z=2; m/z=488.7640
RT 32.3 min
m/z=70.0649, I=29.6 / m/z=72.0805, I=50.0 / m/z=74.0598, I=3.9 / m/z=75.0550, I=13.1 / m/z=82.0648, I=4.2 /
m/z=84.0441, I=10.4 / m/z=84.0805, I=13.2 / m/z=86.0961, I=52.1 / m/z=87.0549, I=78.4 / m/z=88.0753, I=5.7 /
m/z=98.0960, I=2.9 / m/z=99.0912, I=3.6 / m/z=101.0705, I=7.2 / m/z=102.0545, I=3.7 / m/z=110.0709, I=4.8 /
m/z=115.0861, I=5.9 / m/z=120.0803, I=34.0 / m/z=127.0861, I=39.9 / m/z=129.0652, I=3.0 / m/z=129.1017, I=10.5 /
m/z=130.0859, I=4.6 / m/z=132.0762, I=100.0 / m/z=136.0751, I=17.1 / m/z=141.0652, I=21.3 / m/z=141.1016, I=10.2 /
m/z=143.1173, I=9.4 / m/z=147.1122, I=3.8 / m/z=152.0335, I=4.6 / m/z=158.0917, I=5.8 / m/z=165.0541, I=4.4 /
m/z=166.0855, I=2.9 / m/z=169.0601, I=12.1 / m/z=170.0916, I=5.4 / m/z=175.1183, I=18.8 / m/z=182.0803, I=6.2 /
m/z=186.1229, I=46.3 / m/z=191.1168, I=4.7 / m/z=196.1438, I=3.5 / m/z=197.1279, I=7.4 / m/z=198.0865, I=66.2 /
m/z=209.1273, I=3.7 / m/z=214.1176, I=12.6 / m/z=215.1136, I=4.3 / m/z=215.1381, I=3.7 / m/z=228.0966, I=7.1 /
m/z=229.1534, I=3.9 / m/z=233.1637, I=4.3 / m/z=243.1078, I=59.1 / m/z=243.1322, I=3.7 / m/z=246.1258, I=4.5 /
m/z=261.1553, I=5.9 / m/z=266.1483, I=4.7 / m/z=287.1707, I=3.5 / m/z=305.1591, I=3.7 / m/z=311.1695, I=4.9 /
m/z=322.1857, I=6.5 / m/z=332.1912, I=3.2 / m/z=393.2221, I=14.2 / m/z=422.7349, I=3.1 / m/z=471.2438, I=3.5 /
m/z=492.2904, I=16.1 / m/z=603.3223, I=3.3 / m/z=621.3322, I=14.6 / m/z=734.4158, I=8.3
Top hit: [Carbamidomethyl]-GQIEVAFR
Posterior probability: 0.75
Other contenders: nothing close
Fragment annotation: immonium V at 72.08; immonium E-H2O at 84.04; immonium L/I at 86.10; a1 at 87.05; immonium Q at 101.07; immonium E at 102.05; immonium F at 120.08; y1-NH3 at 158.09; y1 at 175.12; a2 at 215.11; internal-IE-CO at 215.14; b2 at 243.11; internal-IE at 243.13; y2-NH3 at 305.16; y5²⁺ at 311.17; y2 at 322.19; y3 at 393.22; y7-H2O²⁺ at 422.73; y4 at 492.29; y5-H2O at 603.32; y5 at 621.33; y6 at 734.42

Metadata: Sample conditions: genotype: wild type. Peptides were produced with trypsin as the protease. Acquired with HCD fragmentation.